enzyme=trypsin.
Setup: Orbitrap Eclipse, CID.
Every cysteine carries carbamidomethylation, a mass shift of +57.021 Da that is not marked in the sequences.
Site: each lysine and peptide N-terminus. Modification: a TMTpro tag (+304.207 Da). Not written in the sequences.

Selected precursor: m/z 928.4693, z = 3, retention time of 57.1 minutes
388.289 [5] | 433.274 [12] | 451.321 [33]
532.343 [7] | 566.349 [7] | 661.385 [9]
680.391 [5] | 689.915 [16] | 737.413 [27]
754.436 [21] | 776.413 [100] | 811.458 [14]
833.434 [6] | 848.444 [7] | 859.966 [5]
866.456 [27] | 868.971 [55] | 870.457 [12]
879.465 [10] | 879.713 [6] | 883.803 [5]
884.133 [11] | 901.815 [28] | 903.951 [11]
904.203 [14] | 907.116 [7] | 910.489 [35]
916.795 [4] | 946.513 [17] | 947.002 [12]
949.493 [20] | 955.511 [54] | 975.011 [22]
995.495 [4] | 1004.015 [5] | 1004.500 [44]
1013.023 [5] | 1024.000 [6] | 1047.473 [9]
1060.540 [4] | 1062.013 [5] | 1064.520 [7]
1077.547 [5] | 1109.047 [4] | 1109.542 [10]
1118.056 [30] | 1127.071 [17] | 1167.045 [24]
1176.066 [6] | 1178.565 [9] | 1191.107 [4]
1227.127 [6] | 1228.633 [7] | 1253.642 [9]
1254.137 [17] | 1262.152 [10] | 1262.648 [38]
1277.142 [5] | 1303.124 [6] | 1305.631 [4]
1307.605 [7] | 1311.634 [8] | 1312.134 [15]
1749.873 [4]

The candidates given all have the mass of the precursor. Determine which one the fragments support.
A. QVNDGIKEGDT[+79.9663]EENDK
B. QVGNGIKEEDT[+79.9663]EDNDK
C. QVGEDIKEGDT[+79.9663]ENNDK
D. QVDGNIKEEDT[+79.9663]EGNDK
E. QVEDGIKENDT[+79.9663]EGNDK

Candidate E. The matched b and y ions number 8 for A, 8 for B, 13 for C, 14 for D and 22 for E.

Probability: 99%
Peak assignments: 433.274 b1, 451.321 y1, 532.343 b2, 566.349 y2, 661.385 b3, 680.391 y3, 689.915 b7²⁺, 737.413 y4, 754.436 b8²⁺, 776.413 b4, 811.458 b9²⁺, 833.434 b5, 848.444 y5-H2O, 859.966 b10-H2O²⁺, 866.456 y5, 868.971 b10²⁺, 870.457 y10-H3PO4²⁺, 910.489 b11-H3PO4²⁺, 946.513 b6, 949.493 y6-H3PO4, 955.511 y12-H3PO4²⁺, 975.011 b12-H3PO4²⁺, 995.495 y12-H2O²⁺, 1004.500 y12²⁺, 1013.023 y13-H3PO4²⁺, 1024.000 b12²⁺, 1047.473 y6, 1060.540 b14-H3PO4²⁺, 1062.013 y13²⁺, 1064.520 y7-H3PO4, 1077.547 y14-H3PO4²⁺, 1109.542 b14²⁺, 1118.056 b15-H3PO4²⁺, 1127.071 y15-H3PO4²⁺, 1167.045 b15²⁺, 1176.066 y15²⁺, 1178.565 y8-H3PO4, 1307.605 y9-H3PO4